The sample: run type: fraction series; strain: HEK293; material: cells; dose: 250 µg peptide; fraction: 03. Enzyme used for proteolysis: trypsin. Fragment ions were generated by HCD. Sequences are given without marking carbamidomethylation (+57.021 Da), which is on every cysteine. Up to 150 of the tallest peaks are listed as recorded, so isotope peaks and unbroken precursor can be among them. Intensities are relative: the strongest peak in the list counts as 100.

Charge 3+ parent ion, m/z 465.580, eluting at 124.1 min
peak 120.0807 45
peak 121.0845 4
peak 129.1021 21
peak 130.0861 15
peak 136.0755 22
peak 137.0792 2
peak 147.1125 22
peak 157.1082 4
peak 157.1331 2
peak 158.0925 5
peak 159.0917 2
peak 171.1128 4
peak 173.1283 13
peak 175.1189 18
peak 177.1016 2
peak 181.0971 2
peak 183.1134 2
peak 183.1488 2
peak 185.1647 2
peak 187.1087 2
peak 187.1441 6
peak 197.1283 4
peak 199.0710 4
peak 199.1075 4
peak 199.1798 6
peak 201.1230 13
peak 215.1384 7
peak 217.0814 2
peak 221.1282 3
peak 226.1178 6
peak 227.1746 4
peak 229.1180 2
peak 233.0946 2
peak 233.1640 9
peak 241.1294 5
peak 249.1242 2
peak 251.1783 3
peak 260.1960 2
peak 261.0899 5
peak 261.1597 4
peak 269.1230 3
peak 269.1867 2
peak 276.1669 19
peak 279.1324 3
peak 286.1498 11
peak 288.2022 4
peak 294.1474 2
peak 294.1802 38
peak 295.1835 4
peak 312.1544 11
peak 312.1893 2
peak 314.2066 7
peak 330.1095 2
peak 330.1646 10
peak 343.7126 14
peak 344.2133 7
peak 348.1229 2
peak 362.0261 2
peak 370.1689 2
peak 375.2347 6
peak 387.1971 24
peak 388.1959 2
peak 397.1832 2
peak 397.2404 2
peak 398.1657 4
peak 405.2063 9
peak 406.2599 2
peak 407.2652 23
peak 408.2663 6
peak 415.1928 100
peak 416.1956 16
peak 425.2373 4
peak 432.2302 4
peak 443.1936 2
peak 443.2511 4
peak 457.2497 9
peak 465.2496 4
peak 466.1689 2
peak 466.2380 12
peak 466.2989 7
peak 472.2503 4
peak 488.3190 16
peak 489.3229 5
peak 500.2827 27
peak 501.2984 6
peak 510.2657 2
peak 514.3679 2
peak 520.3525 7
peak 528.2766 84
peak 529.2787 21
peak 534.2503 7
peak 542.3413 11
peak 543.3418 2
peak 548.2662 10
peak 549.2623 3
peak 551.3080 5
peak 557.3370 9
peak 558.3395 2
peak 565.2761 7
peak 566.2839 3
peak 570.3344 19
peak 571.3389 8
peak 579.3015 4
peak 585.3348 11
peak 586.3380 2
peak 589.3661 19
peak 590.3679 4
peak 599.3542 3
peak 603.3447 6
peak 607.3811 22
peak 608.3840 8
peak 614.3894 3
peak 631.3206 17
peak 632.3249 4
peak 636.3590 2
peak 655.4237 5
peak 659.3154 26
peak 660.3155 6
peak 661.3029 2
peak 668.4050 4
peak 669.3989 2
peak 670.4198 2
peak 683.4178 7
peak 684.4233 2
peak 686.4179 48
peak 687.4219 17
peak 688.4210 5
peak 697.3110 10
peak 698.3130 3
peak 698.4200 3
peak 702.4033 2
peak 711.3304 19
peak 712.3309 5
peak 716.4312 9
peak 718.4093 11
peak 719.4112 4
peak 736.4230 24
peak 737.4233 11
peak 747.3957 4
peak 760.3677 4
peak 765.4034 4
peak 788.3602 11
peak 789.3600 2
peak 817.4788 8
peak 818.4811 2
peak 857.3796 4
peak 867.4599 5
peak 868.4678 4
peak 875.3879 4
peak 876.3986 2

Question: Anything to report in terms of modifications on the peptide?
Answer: None.

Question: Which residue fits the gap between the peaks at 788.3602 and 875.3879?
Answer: The peaks are 87.0277 apart, matching serine (S) with residue mass 87.0320.

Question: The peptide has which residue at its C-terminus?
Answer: That is lysine (K).

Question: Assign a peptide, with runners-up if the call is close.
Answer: REEIMESILFK
Probability: 99%

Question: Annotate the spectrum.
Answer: 120.0807 (immonium F), 121.0845 (immonium F isotope), 129.1021 (y1-H2O+), 130.0861 (y1-NH3+), 147.1125 (y1+), 173.1283 (int. SI-CO), 183.1134 (int. SI-H2O), 199.0710 (int. ES-H2O), 199.1798 (int. IL-CO), 201.1230 (int. SI), 217.0814 (int. ES), 227.1746 (int. IL), 233.0946 (int. ME-CO), 233.1640 (int. LF-CO), 261.0899 (int. ME), 261.1597 (int. LF), 269.1230 (b2-NH3+), 286.1498 (b2+), 294.1802 (y2+), 295.1835 (y2+ isotope), 314.2066 (int. SIL), 330.1095 (int. MES-H2O), 330.1646 (b5++), 348.1229 (int. MES), 387.1971 (a3+), 397.1832 (b3-H2O+), 398.1657 (b3-NH3+), 407.2652 (y3+), 408.2663 (y3+ isotope), 415.1928 (b3+), 416.1956 (b3+ isotope), 443.2511 (int. ESIL), 500.2827 (a4+), 510.2657 (b4-H2O+), 520.3525 (y4+), 528.2766 (b4+), 529.2787 (b4+ isotope), 589.3661 (y5-H2O+), 590.3679 (y5-H2O+ isotope), 607.3811 (y5+), 608.3840 (y5+ isotope), 631.3206 (a5+), 632.3249 (a5+ isotope), 659.3154 (b5+), 660.3155 (b5+ isotope), 718.4093 (y6-H2O+), 719.4112 (y6-H2O+ isotope), 736.4230 (y6+), 737.4233 (y6+ isotope), 760.3677 (a6+), 788.3602 (b6+), 789.3600 (b6+ isotope), 857.3796 (b7-H2O+), 867.4599 (y7+), 868.4678 (y7+ isotope), 875.3879 (b7+), 876.3986 (b7+ isotope)

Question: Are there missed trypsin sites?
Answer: 1; cleavage was missed after R1.

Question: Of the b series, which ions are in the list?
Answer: b2, b3, b4, b5, b6 and b7.

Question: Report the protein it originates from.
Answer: Ataxin-2 (ATXN2, Q99700), residues 321 to 331.